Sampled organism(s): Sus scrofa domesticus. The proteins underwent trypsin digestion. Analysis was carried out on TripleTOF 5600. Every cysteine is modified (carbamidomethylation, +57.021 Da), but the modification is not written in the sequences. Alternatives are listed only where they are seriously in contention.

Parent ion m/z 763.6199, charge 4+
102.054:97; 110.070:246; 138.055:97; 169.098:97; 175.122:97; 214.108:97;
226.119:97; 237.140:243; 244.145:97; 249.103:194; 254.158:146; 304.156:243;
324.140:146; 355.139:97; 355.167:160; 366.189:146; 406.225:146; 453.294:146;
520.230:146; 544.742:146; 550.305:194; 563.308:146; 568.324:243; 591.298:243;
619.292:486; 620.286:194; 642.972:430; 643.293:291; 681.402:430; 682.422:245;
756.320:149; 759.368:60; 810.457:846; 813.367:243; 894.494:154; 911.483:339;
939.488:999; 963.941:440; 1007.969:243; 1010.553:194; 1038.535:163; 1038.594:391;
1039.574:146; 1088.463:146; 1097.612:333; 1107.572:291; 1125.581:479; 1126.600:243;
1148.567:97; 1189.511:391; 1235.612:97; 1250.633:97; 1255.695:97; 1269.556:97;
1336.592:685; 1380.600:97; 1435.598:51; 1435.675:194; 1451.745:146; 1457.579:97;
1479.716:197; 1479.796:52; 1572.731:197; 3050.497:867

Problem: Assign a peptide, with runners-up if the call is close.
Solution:
- RPQVSLEEVSPQEHVFTSTSGHWEER [confident, 99%]

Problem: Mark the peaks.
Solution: 102.05 (Imm-E), 110.07 (Imm-H), 175.12 (y(1)+), 226.12 (PQ internal), 254.16 (b(2)+), 304.16 (y(2)+), 544.74 (y(9)++), 550.31 (b(5)-H2O+), 563.31 (b(10)++), 568.32 (b(5)+), 619.29 (y(4)+), 642.97 (y(16)+++), 681.40 (b(6)+), 759.37 (precursor-NH3++++), 810.46 (b(7)+), 813.37 (y(6)+), 939.49 (b(8)+), 963.94 (y(16)++), 1088.46 (y(9)+), 1107.57 (b(10)-H2O+), 1125.58 (b(10)+), 1148.57 (b(21)++), 1189.51 (y(10)+), 1336.59 (y(11)+), 1435.68 (y(12)+), 1451.75 (a(13)+), 1479.72 (b(13)+), 1572.73 (y(13)+)

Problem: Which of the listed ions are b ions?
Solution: b2, b5, b6, b7, b8, b10, b13 and b21.

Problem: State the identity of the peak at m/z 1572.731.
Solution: m/z: 1572.731 | Ion: y(13)+ | Description: the last 13 residues (HVFTSTSGHWEER), charge 1+

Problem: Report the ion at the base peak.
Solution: Ion b(8)+ is the peak at m/z 939.488: the first 8 residues (RPQVSLEE), charge 1+.

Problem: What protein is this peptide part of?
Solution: Polycystin family receptor for egg jelly (A0A8D0Z542), residues 1456 to 1481; it is shared, with other genes numbering 8.